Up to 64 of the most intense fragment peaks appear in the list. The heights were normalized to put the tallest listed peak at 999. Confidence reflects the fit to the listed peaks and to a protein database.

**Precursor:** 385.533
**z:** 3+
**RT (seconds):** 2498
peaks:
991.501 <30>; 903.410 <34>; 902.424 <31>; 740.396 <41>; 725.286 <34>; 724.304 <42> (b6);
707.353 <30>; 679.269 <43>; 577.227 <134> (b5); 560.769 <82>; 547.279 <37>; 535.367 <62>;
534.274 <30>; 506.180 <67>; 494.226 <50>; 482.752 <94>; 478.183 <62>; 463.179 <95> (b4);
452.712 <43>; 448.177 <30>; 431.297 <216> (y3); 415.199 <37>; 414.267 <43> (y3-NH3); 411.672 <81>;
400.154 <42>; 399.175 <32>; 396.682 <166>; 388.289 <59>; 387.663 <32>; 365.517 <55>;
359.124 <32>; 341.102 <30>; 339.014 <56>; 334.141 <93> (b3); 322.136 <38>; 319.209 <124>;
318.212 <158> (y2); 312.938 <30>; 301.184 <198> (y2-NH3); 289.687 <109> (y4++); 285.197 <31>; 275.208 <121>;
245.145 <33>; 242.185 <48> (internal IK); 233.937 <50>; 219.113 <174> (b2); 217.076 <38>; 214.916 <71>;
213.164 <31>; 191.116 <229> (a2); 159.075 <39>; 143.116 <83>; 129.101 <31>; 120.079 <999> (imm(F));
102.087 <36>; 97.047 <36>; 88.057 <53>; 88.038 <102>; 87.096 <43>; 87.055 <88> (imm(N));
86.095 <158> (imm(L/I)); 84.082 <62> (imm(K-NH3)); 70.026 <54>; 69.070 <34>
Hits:
- FADENFIKK[Carbamyl] (prob. 60%)
- FADENFIK[Carbamyl]K (prob. 25%)
Source protein: Peptidyl-prolyl cis-trans isomerase (L484_024957, W9QSX5)
Position in protein: 91-99
Neutral mass: 1153.577 Da

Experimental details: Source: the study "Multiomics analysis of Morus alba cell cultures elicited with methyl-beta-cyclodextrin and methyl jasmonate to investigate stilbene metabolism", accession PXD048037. The specimen is from Morus alba. Conditions of this sample: material: suspension culture cells; extract: total protein, phenol extraction, tryptic digest. Protein digestion was performed with trypsin. For these measurements the instrument was 6550 iFunnel Q-TOF LC/MS and fragmentation was done by CID.